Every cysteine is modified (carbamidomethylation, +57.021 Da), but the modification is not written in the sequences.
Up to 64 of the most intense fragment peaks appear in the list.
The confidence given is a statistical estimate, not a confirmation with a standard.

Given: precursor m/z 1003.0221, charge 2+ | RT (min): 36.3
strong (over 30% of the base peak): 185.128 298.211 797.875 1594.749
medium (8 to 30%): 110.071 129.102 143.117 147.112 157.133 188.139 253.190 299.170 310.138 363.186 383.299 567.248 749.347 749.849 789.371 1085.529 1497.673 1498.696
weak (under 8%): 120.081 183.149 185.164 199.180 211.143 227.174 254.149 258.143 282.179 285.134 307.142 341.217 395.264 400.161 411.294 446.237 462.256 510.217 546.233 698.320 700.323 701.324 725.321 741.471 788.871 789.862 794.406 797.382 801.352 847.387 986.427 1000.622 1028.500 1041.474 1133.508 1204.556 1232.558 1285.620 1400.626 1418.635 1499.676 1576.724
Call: LALLPPDAEGPHGQFVSEK
Probability correct: 0.99
Not ruled out: none close
Mods: none
Intensity explained: 69%
Bonds covered: 12 of 18
Protein's organism: Homo sapiens
Measured neutral mass: 2004.030 Da
Stretches of unproven order: L1-A2, A8-E9, P11-H12, G13-F15, S17-E18
Assigned peaks:
- y15^2, 797.88
- b3, 298.21
- b2, 185.13
- y15, 1594.75
- y3, 363.19
- H immonium, 110.07
- y10, 1085.53
- y14^2 13C, 749.85
- y14^2, 749.35
- y1, 147.11
- y1-H2O, 129.10
- a4, 383.30
- a2, 157.13
- y15-NH3^2, 789.37
- y14, 1497.67
- int. PPD, 310.14
- y7, 794.41
- y15-H2O^2, 788.87
- int. PPDAE, 510.22
- y12, 1285.62
- y9, 1028.50
- int. ALLP, 395.26
- y13, 1400.63
- int. LL-CO, 199.18
- b4, 411.29
- y2-H2O, 258.14
- int. LP, 211.14
- int. LP-CO, 183.15
- y15-H2O, 1576.72
- F immonium, 120.08
- int. LL, 227.17
- y4, 462.26

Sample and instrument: Derived from Homo sapiens. Tandem mass spectra were obtained by HCD.